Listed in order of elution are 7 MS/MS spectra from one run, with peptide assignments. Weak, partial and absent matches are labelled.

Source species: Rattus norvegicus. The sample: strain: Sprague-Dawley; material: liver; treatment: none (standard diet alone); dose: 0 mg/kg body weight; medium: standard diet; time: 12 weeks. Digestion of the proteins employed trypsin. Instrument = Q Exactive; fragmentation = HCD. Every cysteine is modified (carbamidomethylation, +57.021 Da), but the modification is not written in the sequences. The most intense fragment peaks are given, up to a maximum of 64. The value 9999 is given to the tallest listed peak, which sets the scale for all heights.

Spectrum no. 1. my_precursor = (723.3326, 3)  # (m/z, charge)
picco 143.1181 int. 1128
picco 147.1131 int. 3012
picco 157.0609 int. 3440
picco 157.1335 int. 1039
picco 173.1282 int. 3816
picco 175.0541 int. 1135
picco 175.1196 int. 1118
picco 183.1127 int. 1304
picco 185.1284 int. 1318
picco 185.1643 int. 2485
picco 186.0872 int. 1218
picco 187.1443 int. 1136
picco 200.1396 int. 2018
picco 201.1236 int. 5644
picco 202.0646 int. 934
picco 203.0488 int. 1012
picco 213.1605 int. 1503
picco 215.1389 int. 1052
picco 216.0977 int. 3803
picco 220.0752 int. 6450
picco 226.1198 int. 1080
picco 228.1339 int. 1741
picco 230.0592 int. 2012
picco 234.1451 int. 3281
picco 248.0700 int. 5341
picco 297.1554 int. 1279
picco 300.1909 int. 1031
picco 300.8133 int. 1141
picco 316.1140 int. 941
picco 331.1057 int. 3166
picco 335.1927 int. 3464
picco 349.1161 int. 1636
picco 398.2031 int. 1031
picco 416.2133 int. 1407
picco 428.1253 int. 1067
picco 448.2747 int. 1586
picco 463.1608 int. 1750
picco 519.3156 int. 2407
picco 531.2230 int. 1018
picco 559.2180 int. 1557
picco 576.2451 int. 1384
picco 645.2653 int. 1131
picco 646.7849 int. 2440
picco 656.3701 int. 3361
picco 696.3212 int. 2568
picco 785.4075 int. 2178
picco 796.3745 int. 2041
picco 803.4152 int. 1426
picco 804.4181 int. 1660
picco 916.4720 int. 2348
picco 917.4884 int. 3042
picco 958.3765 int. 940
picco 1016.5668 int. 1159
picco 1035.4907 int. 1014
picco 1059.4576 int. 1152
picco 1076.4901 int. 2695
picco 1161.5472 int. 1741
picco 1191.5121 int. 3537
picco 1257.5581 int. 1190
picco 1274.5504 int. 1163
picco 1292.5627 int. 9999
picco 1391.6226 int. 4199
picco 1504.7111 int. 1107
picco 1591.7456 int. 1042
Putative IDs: {"CSTNLSLVTDCMEHALTSK picked at isotope +1": 0.99}
Elemental formula: C87H147N25O33S3 | Monoisotopic mass: 2165.9755 Da | Matched intensity: 77% | Backbone bonds with an ion: 16 of 18 | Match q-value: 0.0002
Ion assignments:
m/z 147.1131: y_1
m/z 157.1335: int AL-28
m/z 173.1282: int LS-28
m/z 183.1127: int LS-18
m/z 185.1284: int AL
m/z 185.1643: int LV-28
m/z 187.1443: int LT-28
m/z 200.1396: int NL-28
m/z 201.1236: int LS
m/z 213.1605: int LV
m/z 215.1389: int LT
m/z 216.0977: int TN
m/z 220.0752: a_2
m/z 228.1339: int NL
m/z 230.0592: b_2-18
m/z 234.1451: y_2
m/z 248.0700: b_2
m/z 300.1909: int SLV
m/z 331.1057: b_3-18
m/z 335.1927: y_3
m/z 349.1161: b_3
m/z 416.2133: int STNL
m/z 448.2747: y_4
m/z 463.1608: b_4
m/z 519.3156: y_5
m/z 559.2180: b_5-17
m/z 576.2451: b_5
m/z 645.2653: b_6-18
m/z 646.7849: y_11(2+)
m/z 656.3701: y_6
m/z 696.3212: y_12(2+)
m/z 785.4075: y_7
m/z 796.3745: y_14(2+)
m/z 1059.4576: y_9-17
m/z 1076.4901: y_9
m/z 1191.5121: y_10
m/z 1274.5504: y_11-18
m/z 1292.5627: y_11
m/z 1391.6226: y_12
m/z 1504.7111: y_13
m/z 1591.7456: y_14

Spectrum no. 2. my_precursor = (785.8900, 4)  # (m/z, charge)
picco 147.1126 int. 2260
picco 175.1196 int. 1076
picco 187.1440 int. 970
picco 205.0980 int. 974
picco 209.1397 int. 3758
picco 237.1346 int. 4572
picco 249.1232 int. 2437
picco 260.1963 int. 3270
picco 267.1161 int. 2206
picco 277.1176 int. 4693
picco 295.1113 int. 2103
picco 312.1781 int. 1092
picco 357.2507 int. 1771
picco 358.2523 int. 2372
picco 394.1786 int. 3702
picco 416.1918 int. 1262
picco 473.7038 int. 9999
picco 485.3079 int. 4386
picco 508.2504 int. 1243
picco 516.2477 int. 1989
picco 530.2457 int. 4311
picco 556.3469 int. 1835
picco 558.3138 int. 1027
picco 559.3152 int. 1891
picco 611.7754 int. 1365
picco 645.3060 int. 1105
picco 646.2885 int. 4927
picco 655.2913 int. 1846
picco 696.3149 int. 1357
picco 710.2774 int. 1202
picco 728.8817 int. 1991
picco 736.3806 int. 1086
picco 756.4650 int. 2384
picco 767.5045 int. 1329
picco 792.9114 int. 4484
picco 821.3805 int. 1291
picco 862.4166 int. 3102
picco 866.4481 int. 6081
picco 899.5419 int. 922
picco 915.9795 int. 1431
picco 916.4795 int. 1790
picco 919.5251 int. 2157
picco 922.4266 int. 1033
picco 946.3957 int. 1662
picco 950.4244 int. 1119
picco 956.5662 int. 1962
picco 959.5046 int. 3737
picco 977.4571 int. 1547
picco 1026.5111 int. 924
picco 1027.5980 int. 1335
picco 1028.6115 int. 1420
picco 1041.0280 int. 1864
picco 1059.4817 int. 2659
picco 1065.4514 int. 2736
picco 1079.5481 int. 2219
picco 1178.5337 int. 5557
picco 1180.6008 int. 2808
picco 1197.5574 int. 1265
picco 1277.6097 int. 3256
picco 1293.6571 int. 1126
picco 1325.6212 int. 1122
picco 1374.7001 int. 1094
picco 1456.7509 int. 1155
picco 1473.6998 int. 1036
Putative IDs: {"HVVGDHADDLYSVFGAPILRDGASEEEIK picked at isotope +1": 0.99}
Elemental formula: C138H211N37O47 | Monoisotopic mass: 3138.5258 Da | Matched intensity: 48% | Backbone bonds with an ion: 14 of 28 | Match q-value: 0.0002
Ion assignments:
m/z 147.1126: y_1
m/z 205.0980: int FG
m/z 209.1397: a_2
m/z 237.1346: b_2
m/z 260.1963: y_2
m/z 416.1918: b_8(2+)
m/z 473.7038: b_9(2+)
m/z 508.2504: b_5
m/z 530.2457: b_10(2+)
m/z 611.7754: b_11(2+)
m/z 645.3060: b_6
m/z 646.2885: b_12-18(2+)
m/z 655.2913: b_12(2+)
m/z 728.8817: y_13(2+)
m/z 792.9114: y_15(2+)
m/z 862.4166: y_8
m/z 866.4481: y_16(2+)
m/z 915.9795: y_17(2+)
m/z 916.4795: y_17(2+) M+1
m/z 946.3957: b_9
m/z 959.5046: y_18(2+)
m/z 1041.0280: y_19(2+)
m/z 1059.4817: b_10
m/z 1456.7509: y_13

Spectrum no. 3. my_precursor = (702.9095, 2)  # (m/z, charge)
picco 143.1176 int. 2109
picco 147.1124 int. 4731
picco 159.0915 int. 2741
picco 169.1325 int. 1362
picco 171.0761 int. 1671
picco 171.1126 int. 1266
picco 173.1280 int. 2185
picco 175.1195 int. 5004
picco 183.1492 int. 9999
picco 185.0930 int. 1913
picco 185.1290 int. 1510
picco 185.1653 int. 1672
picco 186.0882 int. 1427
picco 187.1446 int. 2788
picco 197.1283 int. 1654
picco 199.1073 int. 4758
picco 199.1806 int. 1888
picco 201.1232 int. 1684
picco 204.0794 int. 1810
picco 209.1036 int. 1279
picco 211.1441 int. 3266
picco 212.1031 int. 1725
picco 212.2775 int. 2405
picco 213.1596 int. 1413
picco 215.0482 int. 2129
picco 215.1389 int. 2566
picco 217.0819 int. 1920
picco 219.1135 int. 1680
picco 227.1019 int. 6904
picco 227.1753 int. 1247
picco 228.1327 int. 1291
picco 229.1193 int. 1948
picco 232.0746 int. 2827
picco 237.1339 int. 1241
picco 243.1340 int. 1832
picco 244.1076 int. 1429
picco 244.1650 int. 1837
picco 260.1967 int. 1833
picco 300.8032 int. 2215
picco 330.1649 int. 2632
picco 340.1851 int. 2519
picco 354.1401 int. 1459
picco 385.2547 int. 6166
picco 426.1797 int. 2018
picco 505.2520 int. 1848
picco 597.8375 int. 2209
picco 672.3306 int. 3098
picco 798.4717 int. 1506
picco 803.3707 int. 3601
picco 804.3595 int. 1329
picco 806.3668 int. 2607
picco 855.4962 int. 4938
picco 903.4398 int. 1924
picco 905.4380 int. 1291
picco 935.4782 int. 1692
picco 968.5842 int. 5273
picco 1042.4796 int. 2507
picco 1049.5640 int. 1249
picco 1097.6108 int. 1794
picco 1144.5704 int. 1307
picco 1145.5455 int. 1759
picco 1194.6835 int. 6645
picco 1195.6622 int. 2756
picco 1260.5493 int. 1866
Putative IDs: {"PIPELGPNDVLLK": 0.99}
Elemental formula: C65H109N15O19 | Monoisotopic mass: 1403.8024 Da | Matched intensity: 28% | Backbone bonds with an ion: 7 of 12 | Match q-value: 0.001
Ion assignments:
m/z 147.1124: y_1
m/z 183.1492: a_2
m/z 211.1441: b_2
m/z 260.1967: y_2
m/z 340.1851: int IPE
m/z 597.8375: y_11(2+)
m/z 798.4717: y_7
m/z 855.4962: y_8
m/z 968.5842: y_9
m/z 1097.6108: y_10
m/z 1194.6835: y_11

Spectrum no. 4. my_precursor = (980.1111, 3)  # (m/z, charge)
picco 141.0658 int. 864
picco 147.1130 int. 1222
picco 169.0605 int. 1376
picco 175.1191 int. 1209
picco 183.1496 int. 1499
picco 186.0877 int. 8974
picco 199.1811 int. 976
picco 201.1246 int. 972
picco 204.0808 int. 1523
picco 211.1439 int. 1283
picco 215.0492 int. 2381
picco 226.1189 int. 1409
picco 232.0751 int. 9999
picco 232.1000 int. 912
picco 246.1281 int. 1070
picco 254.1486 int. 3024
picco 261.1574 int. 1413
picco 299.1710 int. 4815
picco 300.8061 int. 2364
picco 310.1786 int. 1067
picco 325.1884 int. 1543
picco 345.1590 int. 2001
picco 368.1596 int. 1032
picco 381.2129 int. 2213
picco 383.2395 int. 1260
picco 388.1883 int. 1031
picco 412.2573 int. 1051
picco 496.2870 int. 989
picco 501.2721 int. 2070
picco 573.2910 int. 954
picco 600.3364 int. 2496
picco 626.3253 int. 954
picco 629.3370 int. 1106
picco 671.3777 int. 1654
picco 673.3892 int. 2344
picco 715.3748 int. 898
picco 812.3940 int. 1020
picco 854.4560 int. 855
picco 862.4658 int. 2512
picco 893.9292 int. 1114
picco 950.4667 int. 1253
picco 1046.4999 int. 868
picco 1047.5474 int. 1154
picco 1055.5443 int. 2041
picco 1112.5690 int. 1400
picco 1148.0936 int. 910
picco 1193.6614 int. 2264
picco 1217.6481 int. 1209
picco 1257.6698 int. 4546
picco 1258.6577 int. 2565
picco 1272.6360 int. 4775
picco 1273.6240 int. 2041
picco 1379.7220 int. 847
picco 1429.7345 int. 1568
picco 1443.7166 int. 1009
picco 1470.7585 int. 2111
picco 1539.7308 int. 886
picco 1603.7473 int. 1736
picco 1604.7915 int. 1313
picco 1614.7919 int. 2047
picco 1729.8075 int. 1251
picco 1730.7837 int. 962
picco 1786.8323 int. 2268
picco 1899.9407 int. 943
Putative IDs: {"ACIEN(+0.98)GTSCIDICGEPQFLELM(+15.99)HVK": 0.70, "ACIENGTSCIDICGEPQFLELM(+15.99)HVK picked at isotope +1": 0.15}
Ion assignments (top candidate):
m/z 147.1130: y_1
m/z 204.0808: a_2
m/z 232.0751: b_2
m/z 345.1590: b_3
m/z 383.2395: y_3
m/z 629.3370: y_10(2+)
m/z 1193.6614: y_10-64
m/z 1257.6698: y_10
m/z 1443.7166: y_12
m/z 1603.7473: y_13

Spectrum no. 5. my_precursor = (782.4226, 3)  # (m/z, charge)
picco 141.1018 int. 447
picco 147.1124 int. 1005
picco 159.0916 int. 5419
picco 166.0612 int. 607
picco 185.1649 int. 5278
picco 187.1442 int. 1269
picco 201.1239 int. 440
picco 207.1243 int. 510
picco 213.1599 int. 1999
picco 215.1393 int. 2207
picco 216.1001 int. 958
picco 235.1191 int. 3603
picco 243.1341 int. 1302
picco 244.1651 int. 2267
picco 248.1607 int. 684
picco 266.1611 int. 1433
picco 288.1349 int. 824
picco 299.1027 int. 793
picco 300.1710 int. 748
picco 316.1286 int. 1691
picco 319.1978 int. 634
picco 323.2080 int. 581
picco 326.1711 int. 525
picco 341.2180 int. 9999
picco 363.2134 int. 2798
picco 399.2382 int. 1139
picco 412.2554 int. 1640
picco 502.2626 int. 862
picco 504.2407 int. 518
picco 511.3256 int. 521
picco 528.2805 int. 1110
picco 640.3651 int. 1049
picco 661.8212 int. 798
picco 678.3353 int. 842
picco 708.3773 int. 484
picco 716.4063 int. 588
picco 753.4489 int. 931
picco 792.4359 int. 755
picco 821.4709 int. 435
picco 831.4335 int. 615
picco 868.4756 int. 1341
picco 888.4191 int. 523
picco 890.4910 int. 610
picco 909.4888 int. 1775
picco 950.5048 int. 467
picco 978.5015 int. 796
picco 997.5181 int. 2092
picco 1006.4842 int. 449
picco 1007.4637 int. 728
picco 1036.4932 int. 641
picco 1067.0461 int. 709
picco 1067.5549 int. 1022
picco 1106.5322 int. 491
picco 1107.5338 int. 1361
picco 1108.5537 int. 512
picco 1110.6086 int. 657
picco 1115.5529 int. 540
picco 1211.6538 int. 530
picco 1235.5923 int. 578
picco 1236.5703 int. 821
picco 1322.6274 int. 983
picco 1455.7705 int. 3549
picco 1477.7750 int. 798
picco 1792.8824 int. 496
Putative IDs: {"VLWEPHKPFTIEDIEVAPPK": 0.99}
Elemental formula: C112H169N25O30 | Monoisotopic mass: 2344.2467 Da | Matched intensity: 77% | Backbone bonds with an ion: 16 of 19 | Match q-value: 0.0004
Ion assignments:
m/z 147.1124: y_1
m/z 159.0916: immonium W
m/z 185.1649: a_2
m/z 187.1442: int TI-28
m/z 207.1243: int PH-28
m/z 213.1599: b_2
m/z 215.1393: int TI
m/z 235.1191: int PH
m/z 243.1341: int IE
m/z 244.1651: y_2
m/z 266.1611: int HK
m/z 288.1349: int WE-28
m/z 300.1710: int LW
m/z 316.1286: int WE
m/z 323.2080: y_3-18
m/z 341.2180: y_3
m/z 363.2134: int PHK
m/z 399.2382: b_3
m/z 412.2554: y_4
m/z 511.3256: y_5
m/z 528.2805: b_4
m/z 640.3651: y_6
m/z 708.3773: int PHKPFT
m/z 753.4489: y_7
m/z 792.4359: y_14(2+)
m/z 868.4756: y_8
m/z 890.4910: b_7
m/z 909.4888: y_16(2+)
m/z 997.5181: y_9
m/z 1067.0461: y_18(2+)
m/z 1067.5549: y_18(2+) M+1
m/z 1110.6086: y_10
m/z 1211.6538: y_11
m/z 1455.7705: y_13
m/z 1477.7750: b_12

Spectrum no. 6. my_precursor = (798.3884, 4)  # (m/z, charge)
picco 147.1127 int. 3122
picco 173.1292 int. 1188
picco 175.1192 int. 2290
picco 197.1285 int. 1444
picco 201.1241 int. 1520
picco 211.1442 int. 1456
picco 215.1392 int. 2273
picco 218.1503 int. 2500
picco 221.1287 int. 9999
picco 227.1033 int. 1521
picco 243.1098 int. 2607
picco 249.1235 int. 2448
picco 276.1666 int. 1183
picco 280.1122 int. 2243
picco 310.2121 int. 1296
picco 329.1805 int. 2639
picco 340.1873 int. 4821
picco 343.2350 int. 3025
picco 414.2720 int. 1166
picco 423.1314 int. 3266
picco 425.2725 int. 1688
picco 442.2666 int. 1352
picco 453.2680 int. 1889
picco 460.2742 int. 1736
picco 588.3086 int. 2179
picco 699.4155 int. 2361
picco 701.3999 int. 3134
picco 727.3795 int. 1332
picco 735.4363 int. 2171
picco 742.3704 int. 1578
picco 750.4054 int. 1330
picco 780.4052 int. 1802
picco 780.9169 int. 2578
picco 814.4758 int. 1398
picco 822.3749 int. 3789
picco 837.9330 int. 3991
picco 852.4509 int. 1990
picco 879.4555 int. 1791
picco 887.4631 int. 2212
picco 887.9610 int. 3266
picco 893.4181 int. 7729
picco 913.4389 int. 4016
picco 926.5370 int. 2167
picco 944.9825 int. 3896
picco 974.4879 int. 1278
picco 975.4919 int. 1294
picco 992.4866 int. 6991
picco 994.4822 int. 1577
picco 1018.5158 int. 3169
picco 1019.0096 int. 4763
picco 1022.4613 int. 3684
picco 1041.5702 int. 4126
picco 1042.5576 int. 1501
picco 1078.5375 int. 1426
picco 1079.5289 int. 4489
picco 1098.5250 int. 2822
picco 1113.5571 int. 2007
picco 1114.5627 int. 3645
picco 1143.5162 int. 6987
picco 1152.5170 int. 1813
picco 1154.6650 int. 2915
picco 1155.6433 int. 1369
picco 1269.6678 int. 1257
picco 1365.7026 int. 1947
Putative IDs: {"KLFCSADAVCFDVDSTVIREEGIDELAK picked at isotope +3": 0.90}
Elemental formula: C137H219N35O48S2 | Monoisotopic mass: 3186.5213 Da | Matched intensity: 36% | Backbone bonds with an ion: 11 of 27 | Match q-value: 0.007
Ion assignments:
m/z 147.1127: y_1
m/z 201.1241: y_2-17
m/z 218.1503: y_2
m/z 423.1314: int CFD
m/z 442.2666: y_4-18
m/z 460.2742: y_4
m/z 780.4052: y_14(2+)
m/z 822.3749: b_7
m/z 837.9330: y_15(2+)
m/z 887.4631: y_16(2+)
m/z 887.9610: y_16(2+) M+1
m/z 893.4181: b_8
m/z 944.9825: y_17(2+)
m/z 974.4879: b_9-18
m/z 975.4919: b_9-18 M+1
m/z 992.4866: b_9
m/z 1018.5158: y_18(2+)
m/z 1019.0096: y_18(2+) M+1
m/z 1098.5250: y_19(2+)
m/z 1152.5170: b_10

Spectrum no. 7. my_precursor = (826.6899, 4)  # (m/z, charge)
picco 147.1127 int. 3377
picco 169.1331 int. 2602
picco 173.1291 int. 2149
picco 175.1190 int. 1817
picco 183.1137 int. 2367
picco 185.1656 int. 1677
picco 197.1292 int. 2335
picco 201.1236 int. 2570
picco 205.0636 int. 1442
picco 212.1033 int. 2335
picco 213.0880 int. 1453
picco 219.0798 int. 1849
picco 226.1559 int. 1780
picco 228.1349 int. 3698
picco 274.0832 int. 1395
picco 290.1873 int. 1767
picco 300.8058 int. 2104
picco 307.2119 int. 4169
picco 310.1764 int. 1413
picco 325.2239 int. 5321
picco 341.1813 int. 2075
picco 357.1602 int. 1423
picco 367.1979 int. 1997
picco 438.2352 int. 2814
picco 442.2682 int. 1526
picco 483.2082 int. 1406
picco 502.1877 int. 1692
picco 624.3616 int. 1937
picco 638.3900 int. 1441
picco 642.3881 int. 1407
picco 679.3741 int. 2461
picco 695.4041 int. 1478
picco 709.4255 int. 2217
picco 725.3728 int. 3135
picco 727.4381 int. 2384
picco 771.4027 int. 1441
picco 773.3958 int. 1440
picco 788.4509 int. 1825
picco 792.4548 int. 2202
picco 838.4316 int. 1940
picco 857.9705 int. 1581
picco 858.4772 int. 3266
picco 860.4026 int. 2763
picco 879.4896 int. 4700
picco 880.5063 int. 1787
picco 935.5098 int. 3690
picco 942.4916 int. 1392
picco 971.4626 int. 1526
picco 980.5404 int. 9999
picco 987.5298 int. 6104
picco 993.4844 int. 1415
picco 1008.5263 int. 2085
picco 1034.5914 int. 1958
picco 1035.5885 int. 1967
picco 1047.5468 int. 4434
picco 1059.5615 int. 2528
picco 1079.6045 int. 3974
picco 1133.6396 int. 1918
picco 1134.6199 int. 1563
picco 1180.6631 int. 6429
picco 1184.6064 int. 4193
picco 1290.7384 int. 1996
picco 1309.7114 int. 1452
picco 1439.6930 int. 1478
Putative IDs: {"KPVPFSDYIHPVCLPDKQTVTSLLQAGYK picked at isotope +2": 0.99}
Elemental formula: C152H237N37O43S | Monoisotopic mass: 3300.7217 Da | Matched intensity: 43% | Backbone bonds with an ion: 15 of 28 | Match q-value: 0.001
Ion assignments:
m/z 147.1127: y_1
m/z 226.1559: b_2
m/z 307.2119: b_3-18
m/z 310.1764: y_2
m/z 325.2239: b_3
m/z 341.1813: int PDK
m/z 357.1602: int PVC
m/z 367.1979: y_3
m/z 438.2352: y_4
m/z 442.2682: int SLLQ
m/z 679.3741: y_6
m/z 771.4027: b_7
m/z 792.4548: y_7
m/z 879.4896: y_8
m/z 980.5404: y_9
m/z 1047.5468: b_9
m/z 1059.5615: y_19(2+)
m/z 1079.6045: y_10
m/z 1180.6631: y_11
m/z 1184.6064: b_10